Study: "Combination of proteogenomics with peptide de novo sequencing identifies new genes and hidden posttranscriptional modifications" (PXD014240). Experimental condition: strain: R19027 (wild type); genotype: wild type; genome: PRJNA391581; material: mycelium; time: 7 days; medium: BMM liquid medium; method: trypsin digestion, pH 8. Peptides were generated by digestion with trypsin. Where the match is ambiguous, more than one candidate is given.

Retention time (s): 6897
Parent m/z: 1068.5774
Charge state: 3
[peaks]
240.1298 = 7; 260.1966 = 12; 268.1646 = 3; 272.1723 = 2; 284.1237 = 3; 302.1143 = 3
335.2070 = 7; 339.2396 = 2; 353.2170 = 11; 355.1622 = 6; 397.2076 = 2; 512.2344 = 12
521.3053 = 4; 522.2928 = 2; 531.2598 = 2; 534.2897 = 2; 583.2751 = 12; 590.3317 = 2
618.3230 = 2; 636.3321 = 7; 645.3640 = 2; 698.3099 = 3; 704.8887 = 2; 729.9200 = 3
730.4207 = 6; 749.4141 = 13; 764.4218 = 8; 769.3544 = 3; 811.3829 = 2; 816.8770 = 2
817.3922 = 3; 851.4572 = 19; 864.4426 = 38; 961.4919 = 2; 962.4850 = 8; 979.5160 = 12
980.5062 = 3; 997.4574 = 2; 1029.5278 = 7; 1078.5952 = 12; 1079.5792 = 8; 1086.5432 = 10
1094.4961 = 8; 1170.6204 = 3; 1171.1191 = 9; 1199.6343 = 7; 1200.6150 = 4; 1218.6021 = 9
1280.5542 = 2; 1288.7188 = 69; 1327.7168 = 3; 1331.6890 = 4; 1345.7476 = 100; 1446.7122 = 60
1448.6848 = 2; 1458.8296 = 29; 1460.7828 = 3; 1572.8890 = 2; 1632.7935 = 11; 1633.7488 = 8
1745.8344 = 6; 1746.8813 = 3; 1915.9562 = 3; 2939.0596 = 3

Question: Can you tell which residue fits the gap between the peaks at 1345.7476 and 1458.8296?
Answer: A gap of 113.0820 fits leucine or isoleucine (L/I), residue mass 113.0841.

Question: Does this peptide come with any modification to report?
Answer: Yes, namely cyclisation to pyroglutamate on the N-terminus.

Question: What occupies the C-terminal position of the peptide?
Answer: K, lysine.

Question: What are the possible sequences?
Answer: [-17.0265]-QKLPADLDPEQLDWILGPIVQSGGKFDLK (90%)

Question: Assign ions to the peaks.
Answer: {"1345.7476": "y13", "1288.7188": "y12", "1446.7122": "b13", "864.4426": "b8", "1458.8296": "y14", "851.4572": "y8", "749.4141": "b7", "260.1966": "y2", "512.2344": "internal PADLD", "1078.5952": "y10", "979.5160": "y9", "1632.7935": "b14", "353.2170": "b3", "1218.6021": "b11", "764.4218": "y7", "962.4850": "y9-NH3", "636.3321": "b6", "335.2070": "b3-H2O", "240.1298": "b2", "355.1622": "internal PEQ", "1331.6890": "b12", "521.3053": "b5", "729.9200": "y14++", "284.1237": "internal PAD", "1915.9562": "b17", "1170.6204": "y21++", "268.1646": "internal LGP", "302.1143": "internal DW", "1327.7168": "y13-H2O", "522.2928": "y4", "618.3230": "b6-H2O", "397.2076": "internal LPAD", "961.4919": "b9", "339.2396": "internal KLP"}